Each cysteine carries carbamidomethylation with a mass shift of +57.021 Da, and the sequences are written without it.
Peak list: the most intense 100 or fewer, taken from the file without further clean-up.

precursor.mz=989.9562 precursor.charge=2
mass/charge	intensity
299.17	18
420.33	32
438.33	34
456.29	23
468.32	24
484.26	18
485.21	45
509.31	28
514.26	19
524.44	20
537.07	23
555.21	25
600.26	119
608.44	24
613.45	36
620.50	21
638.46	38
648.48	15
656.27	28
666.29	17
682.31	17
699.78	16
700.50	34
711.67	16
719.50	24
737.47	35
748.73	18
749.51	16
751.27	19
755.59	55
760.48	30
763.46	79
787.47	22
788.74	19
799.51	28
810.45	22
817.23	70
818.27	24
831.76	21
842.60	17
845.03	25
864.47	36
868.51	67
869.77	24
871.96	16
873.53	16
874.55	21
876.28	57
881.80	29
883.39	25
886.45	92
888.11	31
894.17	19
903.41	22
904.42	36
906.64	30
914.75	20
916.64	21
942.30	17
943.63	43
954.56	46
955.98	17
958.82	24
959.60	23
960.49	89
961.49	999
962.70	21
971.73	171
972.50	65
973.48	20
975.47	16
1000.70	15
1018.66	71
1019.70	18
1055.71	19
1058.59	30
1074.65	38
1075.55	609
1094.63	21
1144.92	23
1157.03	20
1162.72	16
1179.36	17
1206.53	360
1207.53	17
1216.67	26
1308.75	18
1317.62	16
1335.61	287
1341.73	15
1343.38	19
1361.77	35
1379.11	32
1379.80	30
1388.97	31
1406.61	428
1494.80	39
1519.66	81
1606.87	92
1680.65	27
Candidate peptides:
#1 VSSVSIAEMNPTYDADNR[+10.0083] (confident, 99%)
PTMs: a heavy SILAC label on R18; Molecular formula: C75[13C]6H129N19[15N]4O32S; Intensity explained: 63%; Bond coverage: 12 of 17; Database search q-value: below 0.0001; From protein: Formimidoylglutamase (hutG, A6QJH5); Taxon: Staphylococcus aureus; Measured neutral mass: 1977.898 Da; Residues the ladder does not order: V1-V4, A15-D16, N17-R18
Fragment matches:
468.32: y4-NH3
485.21: y4
600.26: y5
755.59: b8-H2O
760.48: y13++
763.46: y6
864.47: y7
886.45: b9-H2O
904.42: b9
961.49: y8
1018.66: b10
1019.70: b10 iso1
1058.59: y9-NH3
1075.55: y9
1206.53: y10
1207.53: y10 iso1
1216.67: b12
1335.61: y11
1361.77: b13-H2O
1379.80: b13
1406.61: y12
1494.80: b14
1519.66: y13
1606.87: y14
1680.65: b16

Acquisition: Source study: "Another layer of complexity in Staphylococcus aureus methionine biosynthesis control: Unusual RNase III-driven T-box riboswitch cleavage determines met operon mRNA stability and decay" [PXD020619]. Organism(s): Staphylococcus aureus subsp. aureus str. Newman. Proteolysis was carried out with trypsin. Fragmentation technique: CID. Fragments were measured at unit resolution, so match them within 0.5 m/z.